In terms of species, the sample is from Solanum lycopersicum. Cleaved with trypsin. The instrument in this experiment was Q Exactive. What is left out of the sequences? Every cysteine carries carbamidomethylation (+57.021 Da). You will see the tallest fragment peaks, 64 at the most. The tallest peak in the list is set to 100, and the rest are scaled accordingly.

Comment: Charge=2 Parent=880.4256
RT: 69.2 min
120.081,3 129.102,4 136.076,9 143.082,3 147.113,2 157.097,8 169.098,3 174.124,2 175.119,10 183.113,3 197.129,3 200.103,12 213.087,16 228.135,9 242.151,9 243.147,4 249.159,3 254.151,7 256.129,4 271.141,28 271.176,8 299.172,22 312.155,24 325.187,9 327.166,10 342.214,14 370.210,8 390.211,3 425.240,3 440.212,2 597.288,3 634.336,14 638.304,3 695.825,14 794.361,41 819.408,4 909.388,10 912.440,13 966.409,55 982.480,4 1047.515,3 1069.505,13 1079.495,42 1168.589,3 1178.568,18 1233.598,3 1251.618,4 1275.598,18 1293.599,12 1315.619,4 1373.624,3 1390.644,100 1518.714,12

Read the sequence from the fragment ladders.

The 2+ precursor ion, m/z 880.4256, has neutral mass 1758.837 Da.

In the y series, reading runs from the C-terminus and begins at water plus a proton (19.018):
y1 175.119: +156.101 = R
y3 390.211: +215.092 = perhaps N + T, or Q + S (order unknown)
y5 634.336: +244.125 = perhaps F + P, or L/I + M (order unknown)
y6 794.361: +160.025 = C(+57.02)
y7 909.388: +115.027 = D
y8 966.409: +57.021 = G
y9 1079.495: +113.086 = L/I
y10 1178.568: +99.073 = V
y11 1293.599: +115.031 = D
y12 1390.644: +97.045 = P
y 1518.714: +128.070 = perhaps Q, or A + G (order unknown)
Last y -> MH+ (whole peptide): 241.13 = perhaps L/I + Q (order unknown)

b-ion ladder, read starting at the N-terminus, from a single proton (1.007):
b2 143.082: +142.075 = perhaps A + A
b3 242.151: +99.069 = V
b4 299.172: +57.021 = G
b5 370.210: +71.038 = A

Together the steps give (142.075 Da)VGAPDVLGDC(244.125 Da)(215.092 Da)R, with each open stretch written as its mass. Any L could be I.

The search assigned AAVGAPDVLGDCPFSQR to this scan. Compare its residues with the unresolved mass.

142.075 Da is AA, whose residues add up to 142.074.
244.125 Da is PF, whose residues add up to 244.121.
215.092 Da is SQ, whose residues add up to 215.091.
Peptide mass: 1758.836 Da (calculated).

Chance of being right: 99%
Assigned peaks: 175.119 -> y1; 390.211 -> y3; 634.336 -> y5; 794.361 -> y6; 909.388 -> y7; 966.409 -> y8; 1079.495 -> y9; 1178.568 -> y10; 1293.599 -> y11; 1390.644 -> y12; 695.825 -> y12²⁺; 1518.714 -> y14; 143.082 -> b2; 242.151 -> b3; 299.172 -> b4; 370.210 -> b5; 1275.598 -> y11-H2O; 1373.624 -> y12-NH3; 271.176 -> a4; 342.214 -> a5; 129.102 -> int(VG-CO); 157.097 -> int(VG); 169.098 -> int(AP); 213.087 -> int(PD); 228.135 -> int(AVG); 312.155 -> int(PDV); 325.187 -> int(VGAP); 425.240 -> int(PDVL); 597.288 -> int(PDVLGD); 120.081 -> imm. F